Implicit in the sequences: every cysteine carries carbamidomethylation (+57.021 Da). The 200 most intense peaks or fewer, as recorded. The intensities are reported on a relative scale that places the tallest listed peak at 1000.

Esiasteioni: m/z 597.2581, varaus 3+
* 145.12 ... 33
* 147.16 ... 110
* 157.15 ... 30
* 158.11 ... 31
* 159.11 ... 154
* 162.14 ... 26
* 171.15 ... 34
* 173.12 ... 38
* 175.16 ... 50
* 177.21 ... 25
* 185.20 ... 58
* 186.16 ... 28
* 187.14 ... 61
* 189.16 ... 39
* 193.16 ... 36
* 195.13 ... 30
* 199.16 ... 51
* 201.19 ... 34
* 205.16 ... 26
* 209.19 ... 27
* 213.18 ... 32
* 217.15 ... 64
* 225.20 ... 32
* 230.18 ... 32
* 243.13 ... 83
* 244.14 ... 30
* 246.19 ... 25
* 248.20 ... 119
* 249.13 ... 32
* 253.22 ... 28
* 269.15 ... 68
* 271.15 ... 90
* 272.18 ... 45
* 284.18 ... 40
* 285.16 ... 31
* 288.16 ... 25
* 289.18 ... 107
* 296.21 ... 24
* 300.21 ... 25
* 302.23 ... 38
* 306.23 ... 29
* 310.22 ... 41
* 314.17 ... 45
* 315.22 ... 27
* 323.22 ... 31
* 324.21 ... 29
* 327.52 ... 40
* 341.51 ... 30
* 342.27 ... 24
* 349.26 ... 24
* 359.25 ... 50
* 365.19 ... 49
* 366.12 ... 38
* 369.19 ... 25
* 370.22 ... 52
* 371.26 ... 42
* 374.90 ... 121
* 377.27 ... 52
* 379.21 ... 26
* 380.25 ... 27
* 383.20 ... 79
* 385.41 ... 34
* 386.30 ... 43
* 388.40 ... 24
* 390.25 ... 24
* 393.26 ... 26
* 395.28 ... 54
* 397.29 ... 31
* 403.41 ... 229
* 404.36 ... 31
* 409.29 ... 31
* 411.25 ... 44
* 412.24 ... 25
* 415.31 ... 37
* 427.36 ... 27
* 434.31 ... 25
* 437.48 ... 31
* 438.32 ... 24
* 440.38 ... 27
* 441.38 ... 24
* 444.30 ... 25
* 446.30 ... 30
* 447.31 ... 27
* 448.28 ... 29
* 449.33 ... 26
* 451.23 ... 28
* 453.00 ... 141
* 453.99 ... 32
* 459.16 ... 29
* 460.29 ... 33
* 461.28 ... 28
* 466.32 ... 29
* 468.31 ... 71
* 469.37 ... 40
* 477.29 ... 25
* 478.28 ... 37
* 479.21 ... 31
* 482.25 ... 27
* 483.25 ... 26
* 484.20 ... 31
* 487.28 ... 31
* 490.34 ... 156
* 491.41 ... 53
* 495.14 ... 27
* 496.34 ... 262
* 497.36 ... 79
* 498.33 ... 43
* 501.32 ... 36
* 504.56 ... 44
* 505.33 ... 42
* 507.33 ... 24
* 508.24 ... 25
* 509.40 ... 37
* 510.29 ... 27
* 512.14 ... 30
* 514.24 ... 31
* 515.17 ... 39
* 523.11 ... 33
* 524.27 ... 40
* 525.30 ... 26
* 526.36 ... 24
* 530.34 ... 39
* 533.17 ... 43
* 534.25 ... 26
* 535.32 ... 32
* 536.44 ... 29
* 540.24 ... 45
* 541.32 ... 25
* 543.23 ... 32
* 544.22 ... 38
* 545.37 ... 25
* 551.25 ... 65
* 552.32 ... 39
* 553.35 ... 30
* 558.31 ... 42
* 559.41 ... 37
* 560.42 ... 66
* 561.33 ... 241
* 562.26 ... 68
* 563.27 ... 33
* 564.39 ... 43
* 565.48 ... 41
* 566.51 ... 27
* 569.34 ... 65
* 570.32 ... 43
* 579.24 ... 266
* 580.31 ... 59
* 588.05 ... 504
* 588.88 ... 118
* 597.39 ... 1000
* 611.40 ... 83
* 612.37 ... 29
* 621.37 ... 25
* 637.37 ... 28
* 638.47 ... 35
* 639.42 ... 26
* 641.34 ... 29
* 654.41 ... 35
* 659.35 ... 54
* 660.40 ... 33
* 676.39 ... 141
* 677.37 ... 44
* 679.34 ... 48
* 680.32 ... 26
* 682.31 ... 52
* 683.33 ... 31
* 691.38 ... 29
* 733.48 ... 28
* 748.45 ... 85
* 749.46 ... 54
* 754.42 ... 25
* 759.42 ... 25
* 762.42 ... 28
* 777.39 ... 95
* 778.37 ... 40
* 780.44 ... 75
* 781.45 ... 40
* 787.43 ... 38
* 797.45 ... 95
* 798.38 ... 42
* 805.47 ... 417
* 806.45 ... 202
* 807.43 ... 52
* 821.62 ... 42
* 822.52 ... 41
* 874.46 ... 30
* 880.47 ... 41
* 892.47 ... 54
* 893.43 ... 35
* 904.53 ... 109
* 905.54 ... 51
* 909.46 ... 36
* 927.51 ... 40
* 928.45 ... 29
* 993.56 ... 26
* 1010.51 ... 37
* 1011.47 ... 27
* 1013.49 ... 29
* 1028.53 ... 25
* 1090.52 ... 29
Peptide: HMNLWDTDTDASNNR
Probability correct: 99%
PTMs: none
Theoretical neutral mass: 1788.7486 Da
Precursor mass error: +2.2 ppm
Bond coverage: 13 of 14
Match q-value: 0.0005
Species: Trypanosoma brucei
Precursor neutral mass: 1788.752 Da
Order taken from the database: H1-M2
Labelled peaks: 159.11 Imm-W; 175.16 y1; 269.15 b2; 289.18 y2; 365.19 b3-H2O; 383.20 b3; 386.30 y3-NH3; 403.41 y3; 404.36 y3 M+1; 468.31 a4; 490.34 y4; 491.41 y4 M+1; 496.34 b4; 561.33 y5; 562.26 y5 M+1; 659.35 y6-NH3; 676.39 y6; 677.37 y6 M+1; 682.31 b5; 777.39 y7; 778.37 y7 M+1; 780.44 b6-NH3; 781.45 b6-NH3 M+1; 797.45 b6; 798.38 b6 M+1; 880.47 b7-H2O; 892.47 y8; 893.43 y8 M+1; 993.56 y9; 1013.49 b8

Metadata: This one is from Trypanosoma brucei. The sample: strain: procyclic form 29-13; material: mitochondrial extract; extract: streptavidin pulldown of biotinylated proteins; genotype: RESC6-TurboID, RESC14 RNAi. The digesting enzyme was trypsin. Instrument: Orbitrap Fusion Lumos; fragmentation: HCD. Fragment tolerance: 0.5 m/z.